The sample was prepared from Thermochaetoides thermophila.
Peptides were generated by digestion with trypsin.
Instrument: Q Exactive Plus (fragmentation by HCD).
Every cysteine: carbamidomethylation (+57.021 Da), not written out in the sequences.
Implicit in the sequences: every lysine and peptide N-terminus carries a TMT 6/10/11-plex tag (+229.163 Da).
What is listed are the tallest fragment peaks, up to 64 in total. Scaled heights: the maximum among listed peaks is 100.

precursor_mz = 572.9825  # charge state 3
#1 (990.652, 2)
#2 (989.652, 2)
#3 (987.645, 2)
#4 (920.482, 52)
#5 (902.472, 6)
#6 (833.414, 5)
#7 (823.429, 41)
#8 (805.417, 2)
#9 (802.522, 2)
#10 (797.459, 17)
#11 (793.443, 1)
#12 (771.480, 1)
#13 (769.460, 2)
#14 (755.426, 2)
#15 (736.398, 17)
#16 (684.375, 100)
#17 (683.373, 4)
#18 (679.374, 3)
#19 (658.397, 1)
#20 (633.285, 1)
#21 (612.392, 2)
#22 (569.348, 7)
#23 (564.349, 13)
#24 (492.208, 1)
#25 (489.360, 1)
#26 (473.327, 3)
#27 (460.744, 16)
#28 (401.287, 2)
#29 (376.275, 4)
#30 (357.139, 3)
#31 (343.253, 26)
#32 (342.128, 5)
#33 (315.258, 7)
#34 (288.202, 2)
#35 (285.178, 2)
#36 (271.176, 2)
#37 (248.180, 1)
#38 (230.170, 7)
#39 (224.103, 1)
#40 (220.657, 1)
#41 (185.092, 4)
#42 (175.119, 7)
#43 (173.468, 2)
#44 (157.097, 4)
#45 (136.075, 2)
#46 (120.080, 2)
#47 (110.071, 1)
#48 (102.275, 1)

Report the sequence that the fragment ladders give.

A precursor at m/z 572.9825 with charge 3+ means a neutral mass of 1715.926 Da.

y series, C-terminal end first, starting from the mass of water plus a proton (19.018):
y1 175.119: +156.101 = R
y2 288.202: +113.083 = L/I
y3 401.287: +113.085 = L/I
y4 564.349: +163.062 = Y
y5 679.374: +115.025 = D
y6 736.398: +57.024 = G
y7 823.429: +87.031 = S
y8 920.482: +97.053 = P
What remains between the final y ion and the whole peptide (MH+)? 796.45 = an unresolved gap

Series: b; read from: N-terminus; start: a proton (1.007):
b1 343.253: +342.246 = L/I with the terminal +229.16
b3 569.348: +226.095 = possibly E + P (order not shown)
b4 684.375: +115.027 = D
b5 797.459: +113.084 = L/I

What the steps support is L[gap 226.095]DLPSGDYLLR; they leave the rest open. I and L are not distinguished.

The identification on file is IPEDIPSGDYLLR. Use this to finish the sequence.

PE weighs 226.095, for the gap of 226.095.
Total: 1715.930 Da calculated, 1715.926 Da from the precursor.

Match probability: 99%
Marked peaks:
136.075,Imm-Y
157.097,internal PS-CO
175.119,y1
185.092,internal PS
230.170,intact tag
271.176,y2-NH3
288.202,y2
315.258,a1
342.128,internal PED
343.253,b1
357.139,internal PSGD
401.287,y3
460.744,y8²⁺
564.349,y4
569.348,b3
633.285,internal PSGDYL
679.374,y5
684.375,b4
736.398,y6
769.460,a5
797.459,b5
805.417,y7-H2O
823.429,y7
902.472,y8-H2O
920.482,y8